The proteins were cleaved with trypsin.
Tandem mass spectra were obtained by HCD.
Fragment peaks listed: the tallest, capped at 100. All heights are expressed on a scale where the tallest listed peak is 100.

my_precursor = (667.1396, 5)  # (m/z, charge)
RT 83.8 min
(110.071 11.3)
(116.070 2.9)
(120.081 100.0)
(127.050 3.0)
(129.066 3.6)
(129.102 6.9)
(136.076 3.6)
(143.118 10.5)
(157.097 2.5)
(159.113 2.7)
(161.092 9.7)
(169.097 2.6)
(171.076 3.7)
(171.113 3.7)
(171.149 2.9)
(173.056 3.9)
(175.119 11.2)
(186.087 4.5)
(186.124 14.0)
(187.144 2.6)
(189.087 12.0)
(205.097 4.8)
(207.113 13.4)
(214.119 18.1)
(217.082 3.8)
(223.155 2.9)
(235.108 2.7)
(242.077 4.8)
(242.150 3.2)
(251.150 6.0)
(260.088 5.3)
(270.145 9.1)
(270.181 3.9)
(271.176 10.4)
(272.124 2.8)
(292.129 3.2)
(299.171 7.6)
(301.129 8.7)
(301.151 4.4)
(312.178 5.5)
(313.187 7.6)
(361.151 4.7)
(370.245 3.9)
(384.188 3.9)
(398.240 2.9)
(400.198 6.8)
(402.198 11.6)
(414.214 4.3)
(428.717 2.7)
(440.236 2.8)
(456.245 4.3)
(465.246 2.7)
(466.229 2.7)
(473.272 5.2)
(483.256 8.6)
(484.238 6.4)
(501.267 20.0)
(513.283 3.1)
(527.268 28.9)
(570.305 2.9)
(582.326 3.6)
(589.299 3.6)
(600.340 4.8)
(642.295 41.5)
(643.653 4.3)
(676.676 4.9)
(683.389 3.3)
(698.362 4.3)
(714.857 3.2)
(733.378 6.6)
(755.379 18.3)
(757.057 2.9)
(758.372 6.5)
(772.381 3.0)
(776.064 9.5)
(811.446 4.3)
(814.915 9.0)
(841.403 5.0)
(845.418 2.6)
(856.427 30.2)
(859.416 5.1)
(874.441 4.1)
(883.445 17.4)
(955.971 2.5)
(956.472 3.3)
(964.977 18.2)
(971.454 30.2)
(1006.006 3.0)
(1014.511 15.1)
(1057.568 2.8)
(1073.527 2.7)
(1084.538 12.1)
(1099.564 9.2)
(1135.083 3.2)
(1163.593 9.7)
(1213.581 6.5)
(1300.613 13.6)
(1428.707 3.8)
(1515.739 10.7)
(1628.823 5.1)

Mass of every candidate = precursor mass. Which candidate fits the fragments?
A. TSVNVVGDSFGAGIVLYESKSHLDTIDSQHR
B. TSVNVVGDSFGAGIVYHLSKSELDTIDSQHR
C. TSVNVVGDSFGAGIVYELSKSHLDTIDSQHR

Answer: B
Totals of matched b and y ions: 26 for A, 36 for B and 28 for C.

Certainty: high
Explained peaks: y1 175.119 | y2 312.178 | y3 440.236 | y4 527.268 | y5 642.295 | y6 755.379 | y7 856.427 | y7++ 428.717 | y8 971.454 | y9 1084.538 | y10 1213.581 | y11 1300.613 | y12 1428.707 | y12++ 714.857 | y13 1515.739 | y13++ 758.372 | y14 1628.823 | y14++ 814.915 | y15++ 883.445 | y15+++ 589.299 | y16++ 964.977 | y16+++ 643.653 | y17++ 1014.511 | y17+++ 676.676 | y19++ 1099.564 | y19+++ 733.378 | y20++ 1135.083 | y20+++ 757.057 | y21++ 1163.593 | y21+++ 776.064 | b2 189.087 | b4 402.198 | b5 501.267 | b6 600.340 | b8 772.381 | b9 859.416 | y15-H2O++ 874.441 | y16-H2O++ 955.971 | y17-NH3++ 1006.006 | b2-H2O 171.076 | b3-H2O 270.145 | b4-H2O 384.188 | b5-H2O 483.256 | b5-NH3 484.238 | b6-H2O 582.326 | b9-H2O 841.403 | a2 161.092 | a5 473.272 | int. GA 129.066 | int. VG-CO 129.102 | int. GI-CO 143.118 | int. VG 157.097 | int. GI 171.113 | int. GD 173.056 | int. GAG 186.087 | int. VN-CO 186.124 | int. FG 205.097 | int. SF-CO 207.113 | int. VN 214.119 | int. SE 217.082 | int. HL-CO 223.155 | int. SF 235.108 | int. GDS-H2O 242.077 | int. AGI 242.150 | int. HL 251.150 | int. GDS 260.088 | int. GIV 270.181 | int. VGD 272.124 | int. SFG 292.129 | int. GAGI 299.171 | int. YH 301.129 | int. SVN 301.151 | int. VNV 313.187 | int. VYH 400.198 | int. YHL 414.214 | int. IVYH 513.283 | imm. H 110.071 | imm. F 120.081 | imm. Y 136.076 | y16-H2O++ 13C 956.472